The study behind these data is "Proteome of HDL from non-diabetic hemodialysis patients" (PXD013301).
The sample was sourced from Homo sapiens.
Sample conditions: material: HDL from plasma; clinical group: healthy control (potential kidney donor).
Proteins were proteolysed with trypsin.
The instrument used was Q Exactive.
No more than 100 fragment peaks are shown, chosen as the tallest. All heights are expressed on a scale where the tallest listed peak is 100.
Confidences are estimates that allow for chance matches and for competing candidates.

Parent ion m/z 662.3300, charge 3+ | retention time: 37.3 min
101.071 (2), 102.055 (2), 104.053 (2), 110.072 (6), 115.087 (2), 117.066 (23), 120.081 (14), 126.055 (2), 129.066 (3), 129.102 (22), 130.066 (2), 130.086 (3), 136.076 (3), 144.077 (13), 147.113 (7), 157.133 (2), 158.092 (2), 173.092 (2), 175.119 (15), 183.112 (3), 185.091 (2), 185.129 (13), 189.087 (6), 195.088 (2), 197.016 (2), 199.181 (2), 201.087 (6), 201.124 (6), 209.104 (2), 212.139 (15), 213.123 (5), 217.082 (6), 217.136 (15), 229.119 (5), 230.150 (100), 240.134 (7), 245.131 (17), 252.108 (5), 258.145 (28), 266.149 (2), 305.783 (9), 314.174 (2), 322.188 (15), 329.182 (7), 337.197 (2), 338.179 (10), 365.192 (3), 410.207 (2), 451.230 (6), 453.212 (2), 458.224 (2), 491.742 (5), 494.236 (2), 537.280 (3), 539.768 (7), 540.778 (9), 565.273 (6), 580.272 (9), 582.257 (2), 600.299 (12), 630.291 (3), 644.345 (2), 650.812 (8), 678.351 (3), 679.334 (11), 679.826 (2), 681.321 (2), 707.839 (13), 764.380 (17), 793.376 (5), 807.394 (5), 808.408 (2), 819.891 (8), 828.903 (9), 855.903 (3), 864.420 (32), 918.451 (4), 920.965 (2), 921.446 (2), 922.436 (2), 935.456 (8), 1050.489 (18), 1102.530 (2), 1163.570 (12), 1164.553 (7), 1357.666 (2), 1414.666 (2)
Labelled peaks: y(1) = 175.119 | y(2) = 322.188 | y(3) = 451.230 | y(4) = 580.272 | y(6) = 807.394 | y(7) = 935.456 | y(8) = 1050.489 | y(9) = 1163.570 | y(10)²⁺ = 650.812 | y(12) = 1414.666 | y(12)²⁺ = 707.839 | y(13)²⁺ = 764.380 | y(14)²⁺ = 828.903 | y(15)²⁺ = 864.420 | y(16)²⁺ = 920.965 | b(2) = 258.145 | b(3) = 329.182 | b(4) = 458.224 | y(1)-NH3 = 158.092 | y(14)-H2O²⁺ = 819.891 | y(15)-NH3²⁺ = 855.903 | b(2)-H2O = 240.134 | a(1) = 117.066 | a(2) = 230.150 | int. LA-CO = 157.133 | int. AE-CO = 173.092 | int. LA = 185.129 | int. GH = 195.088 | int. AE = 201.087 | int. LD-CO = 201.124 | int. LD = 229.119 | int. GGH = 252.108 | int. LAE = 314.174 | int. LGGH = 365.192 | int. HLDQ = 494.236 | Q immonium = 101.071 | E immonium = 102.055 | H immonium = 110.072 | F immonium = 120.081
Top candidate: [Carbamidomethyl]-SLAELGGHLDQQVEEFR, probability 0.85; or another sequence or form, probability 0.15
PTMs: carbamidomethylation on the N-terminus
Elemental formula: C85H133N25O30
Monoisotopic mass: 1983.9650 Da
Explained intensity: 62%
Taxon: Homo sapiens
Order taken from the database: Q12-V13